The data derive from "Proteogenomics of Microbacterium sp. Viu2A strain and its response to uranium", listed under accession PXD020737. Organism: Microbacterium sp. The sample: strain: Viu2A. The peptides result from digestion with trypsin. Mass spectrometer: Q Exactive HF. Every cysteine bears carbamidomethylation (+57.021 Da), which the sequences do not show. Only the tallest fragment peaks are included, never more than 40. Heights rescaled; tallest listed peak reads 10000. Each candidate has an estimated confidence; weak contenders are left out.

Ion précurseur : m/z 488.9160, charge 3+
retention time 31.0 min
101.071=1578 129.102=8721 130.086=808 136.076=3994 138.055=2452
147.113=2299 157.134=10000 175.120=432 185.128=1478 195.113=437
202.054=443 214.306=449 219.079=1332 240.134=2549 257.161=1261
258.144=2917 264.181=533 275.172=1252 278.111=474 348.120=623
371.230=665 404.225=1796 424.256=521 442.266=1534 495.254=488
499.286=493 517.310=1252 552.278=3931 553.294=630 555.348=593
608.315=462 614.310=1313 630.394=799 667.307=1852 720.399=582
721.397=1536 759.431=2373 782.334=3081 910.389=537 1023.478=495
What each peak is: 147.113 y1 +K, 275.172 y2 +Q, 495.254 y4 +GY, 552.278 y5 +G, 667.307 y6 +D, 782.334 y7 +D, 910.389 y8 +Q, 1023.478 y9 +L, 185.128 b2 +AL, 442.266 b4 +KE, 555.348 b5 +L, 129.102 y1-H2O, 130.086 y1-NH3, 257.161 y2-H2O, 258.144 y2-NH3, 424.256 b4-H2O, 157.134 a2, 371.230 int. LKE, 499.286 int. KELQ, 101.071 Q immonium, 136.076 Y immonium
Hits: {"ALKELQDDGGYQK": 0.99}
Modifications: none | Chemical formula: C63H101N17O23 | Monoisotopic mass: 1463.7256 Da | Precursor error: +0.4 ppm | Explained intensity: 70% | Cleavages seen: 9 of 12 | Observed mass: 1463.726 Da | Residues whose order the peaks leave open: A1-L2, K3-E4, G10-Y11
Likely co-fragmented peptide: AM[+15.9949]ELIAASR (2+), giving 175.120 y1, 219.079 b2, 348.120 b3, 404.225 y4, 517.310 y5, 630.394 y6, 759.431 y7